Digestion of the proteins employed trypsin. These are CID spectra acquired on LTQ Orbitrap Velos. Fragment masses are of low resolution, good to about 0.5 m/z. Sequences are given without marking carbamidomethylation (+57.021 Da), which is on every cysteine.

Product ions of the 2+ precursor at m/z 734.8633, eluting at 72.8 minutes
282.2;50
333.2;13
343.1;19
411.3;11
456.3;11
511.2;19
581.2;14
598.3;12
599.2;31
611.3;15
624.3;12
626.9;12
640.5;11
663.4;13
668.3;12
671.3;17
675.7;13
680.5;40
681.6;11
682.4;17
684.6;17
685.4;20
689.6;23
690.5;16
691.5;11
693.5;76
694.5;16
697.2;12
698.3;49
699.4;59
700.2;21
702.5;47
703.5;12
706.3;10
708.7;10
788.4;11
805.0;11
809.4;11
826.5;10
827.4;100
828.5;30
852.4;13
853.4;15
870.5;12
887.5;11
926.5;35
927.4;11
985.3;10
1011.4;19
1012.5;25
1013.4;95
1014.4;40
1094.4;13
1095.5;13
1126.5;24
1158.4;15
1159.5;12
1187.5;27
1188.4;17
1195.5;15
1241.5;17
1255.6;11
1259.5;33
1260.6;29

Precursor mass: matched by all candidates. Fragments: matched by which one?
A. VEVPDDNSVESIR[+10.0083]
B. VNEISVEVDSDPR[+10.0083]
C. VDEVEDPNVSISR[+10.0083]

Option: B; peptide: VNEISVEVDSDPR[+10.0083].

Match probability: 99%
Peak identities:
| m/z | ion |
|---|---|
| 827.4 | y7 |
| 1013.4 | y9 |
| 282.2 | y2 |
| 698.3 | y6 |
| 1014.4 | y9 isotope |
| 926.5 | y8 |
| 599.2 | y5 |
| 828.5 | y7 isotope |
| 1187.5 | b11 |
| 1126.5 | y10 |
| 685.4 | y12++ |
| 343.1 | b3 |
| 1188.4 | b11 isotope |
| 853.4 | b8-NH3 |
| 581.2 | y5-H2O |
| 852.4 | b8-H2O |
| 624.3 | b6-H2O |
| 870.5 | b8 |
| 456.3 | b4 |
| 1255.6 | y11 |
| 927.4 | y8 isotope |
| 985.3 | b9 |